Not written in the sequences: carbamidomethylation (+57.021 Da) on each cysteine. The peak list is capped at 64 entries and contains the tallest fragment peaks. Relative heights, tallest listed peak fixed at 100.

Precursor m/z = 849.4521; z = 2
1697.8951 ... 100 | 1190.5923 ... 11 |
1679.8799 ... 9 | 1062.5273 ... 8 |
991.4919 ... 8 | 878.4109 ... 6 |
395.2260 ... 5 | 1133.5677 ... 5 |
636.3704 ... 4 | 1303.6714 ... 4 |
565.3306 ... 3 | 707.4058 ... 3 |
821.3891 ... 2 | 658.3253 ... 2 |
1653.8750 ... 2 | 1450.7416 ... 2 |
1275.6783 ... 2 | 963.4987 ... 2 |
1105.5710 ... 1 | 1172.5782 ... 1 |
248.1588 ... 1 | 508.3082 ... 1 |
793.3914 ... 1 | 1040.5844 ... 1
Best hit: RANNTTYGLAAGLFTK (99%)
PTMs: none | Formula: C75H120N22O23 | Calculated monoisotopic mass: 1696.8897 Da | Matched intensity: 94% | Backbone bonds with an ion: 9 of 15 | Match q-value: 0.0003 | From protein: Aldehyde dehydrogenase 1A1 (Aldh1a1, P24549) | Residues: 420-435 | Protein's organism: Mus musculus | Neutral mass: 1696.890 Da
Fragment assignments: p 1697.8951 | b12 1190.5923 | b10 1062.5273 | b9 991.4919 | b8 878.4109 | y3 395.2260 | b11 1133.5677 | y6 636.3704 | b13 1303.6714 | y5 565.3306 | y7 707.4058 | b7 821.3891 | b6 658.3253 | b14 1450.7416 | a13 1275.6783 | a9 963.4987 | a11 1105.5710 | b12-H2O 1172.5782 | y2 248.1588 | y4 508.3082 | a7 793.3914 | y10 1040.5844

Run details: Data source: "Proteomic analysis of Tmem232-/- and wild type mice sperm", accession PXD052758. Species: Mus musculus. Sample conditions: material: sperm from caudal epididymis; time: 8 weeks old; multiplexed genotypes: Tmem232 knockout and wild type. Cleaved with trypsin. Tandem mass spectra were obtained on timsTOF Pro. The software merged each recognised isotope cluster into one peak at charge 1.